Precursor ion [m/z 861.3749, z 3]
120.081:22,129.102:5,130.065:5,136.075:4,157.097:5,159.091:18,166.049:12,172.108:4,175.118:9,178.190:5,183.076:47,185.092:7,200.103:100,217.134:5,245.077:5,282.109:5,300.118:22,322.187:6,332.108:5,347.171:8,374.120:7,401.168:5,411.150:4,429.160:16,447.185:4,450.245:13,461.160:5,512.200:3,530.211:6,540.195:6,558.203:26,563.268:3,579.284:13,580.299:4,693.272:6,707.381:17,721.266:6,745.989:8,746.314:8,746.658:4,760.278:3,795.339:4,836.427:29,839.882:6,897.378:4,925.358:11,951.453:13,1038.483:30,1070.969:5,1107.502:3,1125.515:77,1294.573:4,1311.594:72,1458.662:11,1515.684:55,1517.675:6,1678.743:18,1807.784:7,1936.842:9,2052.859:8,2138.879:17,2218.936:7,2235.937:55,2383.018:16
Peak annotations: immonium F at 120.081, immonium Y at 136.075, internal PS-CO at 157.097, immonium W at 159.091, a2+ at 172.108, y1+ at 175.118, b2-NH3+ at 183.076, internal PS at 185.092, b2+ at 200.103, internal DE at 245.077, internal PSD-H2O at 282.109, internal PSD at 300.118, y2+ at 322.187, internal SDE at 332.108, b3+ at 347.171, internal DEE at 374.120, internal PSDE at 429.160, internal FPSD at 447.185, y3+ at 450.245, internal PSDEE at 558.203, y9++ at 563.268, y4+ at 579.284, y5+ at 707.381, internal PSDEEY at 721.266, y18+++ at 745.989, y6+ at 836.427, y13++ at 839.882, y7+ at 951.453, y8+ at 1038.483, y9-H2O+ at 1107.502, y9+ at 1125.515, y10-NH3+ at 1294.573, y10+ at 1311.594, y11+ at 1458.662, y12+ at 1515.684, y13+ at 1678.743, y14+ at 1807.784, y15+ at 1936.842, y17+ at 2138.879, y18-NH3+ at 2218.936, y18+ at 2235.937, y19+ at 2383.018
Likeliest peptide: AQFPSDEEYGFWSSDEKEQFR
Probability correct: 0.99
Cleavages seen: 18 of 20; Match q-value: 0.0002; Precursor neutral mass: 2581.103 Da; Residues whose order the peaks leave open: A1-Q2, S5-D6

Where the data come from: Digestion of the proteins employed trypsin. MS/MS acquired on Orbitrap Fusion Lumos.